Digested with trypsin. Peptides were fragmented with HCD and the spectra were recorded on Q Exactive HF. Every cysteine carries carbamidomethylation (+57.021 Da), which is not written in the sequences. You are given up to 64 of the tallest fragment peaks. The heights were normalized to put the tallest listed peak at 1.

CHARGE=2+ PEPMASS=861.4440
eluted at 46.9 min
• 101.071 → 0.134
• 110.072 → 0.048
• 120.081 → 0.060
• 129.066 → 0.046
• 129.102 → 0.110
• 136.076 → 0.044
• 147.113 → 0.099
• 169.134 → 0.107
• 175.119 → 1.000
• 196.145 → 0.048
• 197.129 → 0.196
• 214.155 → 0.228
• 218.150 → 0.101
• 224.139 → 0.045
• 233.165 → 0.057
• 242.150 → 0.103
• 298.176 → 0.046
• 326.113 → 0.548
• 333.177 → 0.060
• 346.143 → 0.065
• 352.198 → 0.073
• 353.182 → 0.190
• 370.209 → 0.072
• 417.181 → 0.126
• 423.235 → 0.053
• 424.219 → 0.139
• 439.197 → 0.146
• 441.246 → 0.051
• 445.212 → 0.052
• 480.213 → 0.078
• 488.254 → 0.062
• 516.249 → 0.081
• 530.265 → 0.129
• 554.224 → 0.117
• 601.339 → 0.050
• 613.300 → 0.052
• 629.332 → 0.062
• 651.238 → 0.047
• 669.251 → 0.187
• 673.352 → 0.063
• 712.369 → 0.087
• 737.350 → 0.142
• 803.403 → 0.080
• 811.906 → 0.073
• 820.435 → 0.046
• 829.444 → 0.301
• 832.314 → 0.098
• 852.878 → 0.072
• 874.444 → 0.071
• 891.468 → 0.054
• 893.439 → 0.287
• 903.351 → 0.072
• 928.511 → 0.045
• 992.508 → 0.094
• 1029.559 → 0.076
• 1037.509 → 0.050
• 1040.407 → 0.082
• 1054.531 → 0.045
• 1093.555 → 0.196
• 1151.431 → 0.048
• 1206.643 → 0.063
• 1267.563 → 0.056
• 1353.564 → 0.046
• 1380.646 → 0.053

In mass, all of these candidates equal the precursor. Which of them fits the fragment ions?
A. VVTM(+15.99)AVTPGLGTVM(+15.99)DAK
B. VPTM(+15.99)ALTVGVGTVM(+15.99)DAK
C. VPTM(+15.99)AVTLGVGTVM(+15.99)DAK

Best fit: B

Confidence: high, 99%
Marked peaks:
mz,ion
129.102,y1-H2O
147.113,y1
169.134,a2
197.129,b2
218.150,y2
298.176,b3
333.177,y3
346.143,internal PTM(+15.99)
417.181,internal PTM(+15.99)A
445.212,b4
480.213,y4
488.254,a5
516.249,b5
530.265,internal PTM(+15.99)AL
601.339,a6
629.332,b6
673.352,y7-CH4SO
712.369,b7-H2O
737.350,y7
803.403,y16-NH3(2+)
811.906,y16(2+)
829.444,b8
893.439,y9
928.511,y10-CH4SO
992.508,y10
1029.559,y11-CH4SO
1093.555,y11
1206.643,y12